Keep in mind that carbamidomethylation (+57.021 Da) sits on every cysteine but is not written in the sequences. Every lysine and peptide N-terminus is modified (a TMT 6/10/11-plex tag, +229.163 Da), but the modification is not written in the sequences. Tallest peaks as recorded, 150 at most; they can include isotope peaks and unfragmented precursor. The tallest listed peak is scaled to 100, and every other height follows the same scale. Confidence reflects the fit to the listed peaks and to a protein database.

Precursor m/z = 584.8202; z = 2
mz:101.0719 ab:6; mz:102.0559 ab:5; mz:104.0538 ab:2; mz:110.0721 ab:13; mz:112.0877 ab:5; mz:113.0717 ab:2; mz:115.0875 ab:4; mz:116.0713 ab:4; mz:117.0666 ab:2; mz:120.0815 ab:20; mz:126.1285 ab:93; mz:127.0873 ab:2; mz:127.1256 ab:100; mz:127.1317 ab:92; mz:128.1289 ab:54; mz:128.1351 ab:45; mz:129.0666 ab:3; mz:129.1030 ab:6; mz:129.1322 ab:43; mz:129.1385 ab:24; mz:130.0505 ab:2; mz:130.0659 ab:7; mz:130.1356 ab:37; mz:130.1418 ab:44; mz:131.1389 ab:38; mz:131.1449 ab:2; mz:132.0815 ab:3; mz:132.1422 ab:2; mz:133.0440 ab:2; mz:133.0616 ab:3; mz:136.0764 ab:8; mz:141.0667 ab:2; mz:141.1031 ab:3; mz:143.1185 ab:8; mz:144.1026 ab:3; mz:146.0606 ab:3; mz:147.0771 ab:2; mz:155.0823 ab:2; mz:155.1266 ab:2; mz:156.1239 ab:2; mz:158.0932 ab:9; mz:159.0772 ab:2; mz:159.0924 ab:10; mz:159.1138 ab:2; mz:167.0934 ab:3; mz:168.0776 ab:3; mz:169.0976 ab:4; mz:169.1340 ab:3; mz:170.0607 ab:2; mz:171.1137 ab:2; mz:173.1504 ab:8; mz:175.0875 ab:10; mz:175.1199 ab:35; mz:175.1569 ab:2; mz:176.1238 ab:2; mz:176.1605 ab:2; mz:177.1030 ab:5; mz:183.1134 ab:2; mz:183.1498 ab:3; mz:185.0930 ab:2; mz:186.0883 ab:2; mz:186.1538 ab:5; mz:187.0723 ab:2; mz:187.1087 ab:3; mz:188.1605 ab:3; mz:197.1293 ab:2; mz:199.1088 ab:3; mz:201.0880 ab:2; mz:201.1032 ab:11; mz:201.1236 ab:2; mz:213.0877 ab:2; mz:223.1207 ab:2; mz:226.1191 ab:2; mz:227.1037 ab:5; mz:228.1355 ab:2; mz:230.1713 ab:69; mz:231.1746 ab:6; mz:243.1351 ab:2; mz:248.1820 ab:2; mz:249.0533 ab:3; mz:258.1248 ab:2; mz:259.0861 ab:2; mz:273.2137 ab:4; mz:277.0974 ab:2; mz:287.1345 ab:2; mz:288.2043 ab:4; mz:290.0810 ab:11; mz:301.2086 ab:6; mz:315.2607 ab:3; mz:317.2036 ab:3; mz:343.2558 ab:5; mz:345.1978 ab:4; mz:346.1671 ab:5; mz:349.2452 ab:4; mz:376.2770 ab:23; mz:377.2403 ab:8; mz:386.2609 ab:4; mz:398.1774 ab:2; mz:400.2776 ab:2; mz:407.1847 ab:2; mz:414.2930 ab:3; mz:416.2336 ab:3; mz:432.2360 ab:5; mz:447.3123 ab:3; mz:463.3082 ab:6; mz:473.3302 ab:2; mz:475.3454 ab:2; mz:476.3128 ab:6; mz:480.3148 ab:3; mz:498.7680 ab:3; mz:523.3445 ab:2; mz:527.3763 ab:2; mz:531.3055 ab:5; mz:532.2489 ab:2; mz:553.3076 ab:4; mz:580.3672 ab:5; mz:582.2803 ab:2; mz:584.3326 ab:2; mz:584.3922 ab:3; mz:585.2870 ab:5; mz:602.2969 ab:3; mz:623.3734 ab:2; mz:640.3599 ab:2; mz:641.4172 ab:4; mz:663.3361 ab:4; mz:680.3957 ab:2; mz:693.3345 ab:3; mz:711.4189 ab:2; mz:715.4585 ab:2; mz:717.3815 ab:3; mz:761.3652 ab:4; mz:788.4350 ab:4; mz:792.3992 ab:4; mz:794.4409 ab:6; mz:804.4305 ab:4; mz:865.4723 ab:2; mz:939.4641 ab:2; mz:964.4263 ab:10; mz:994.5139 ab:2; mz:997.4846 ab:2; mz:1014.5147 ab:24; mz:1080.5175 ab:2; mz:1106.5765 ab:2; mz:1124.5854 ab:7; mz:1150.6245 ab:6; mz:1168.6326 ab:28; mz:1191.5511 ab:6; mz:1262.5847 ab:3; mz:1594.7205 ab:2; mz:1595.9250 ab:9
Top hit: FVFGNAER (prob. 0.95)
PTMs: only the fixed ones
Formula: C51[13C]4H82N13[15N]O14
Precursor error: +1.6 ppm
Explained intensity: 63%
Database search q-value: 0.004
Protein: N-acetyl-gamma-glutamyl-phosphate reductase (argC1, Q0KF49)
Observed mass: 1167.626 Da
Residues the ladder does not order: none
Explained peaks: y1 = 175.12; y6 = 693.33; y7 = 792.40; b1 = 377.24; b2 = 476.31; b3 = 623.37; b4 = 680.40; b5 = 794.44; b6 = 865.47; b7 = 994.51; y1-NH3 = 158.09; y2-NH3 = 287.13; a1 = 349.25; parent = 1168.63; immonium E = 102.06; immonium R-NH3 = 112.09; immonium F = 120.08; cleaved tag = 230.17; reporter ion = 126.13; reporter ion = 127.13; reporter ion = 127.13; reporter ion = 128.13; reporter ion = 128.14; reporter ion = 129.13; reporter ion = 129.14; reporter ion = 130.14; reporter ion = 130.14; reporter ion = 131.14; reporter ion = 131.14; reporter ion 13C = 132.14; y1 13C = 176.12; cleaved tag 13C = 231.17

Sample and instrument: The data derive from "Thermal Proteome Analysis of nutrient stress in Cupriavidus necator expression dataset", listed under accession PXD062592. The sample derives from Cupriavidus necator H16. The sample: strain: H16; material: cells. The enzyme used for digestion was trypsin. Acquisition instrument: Q Exactive. Peaks come from MaxQuant's processed lists, in which most multiply charged fragments are given as 1+.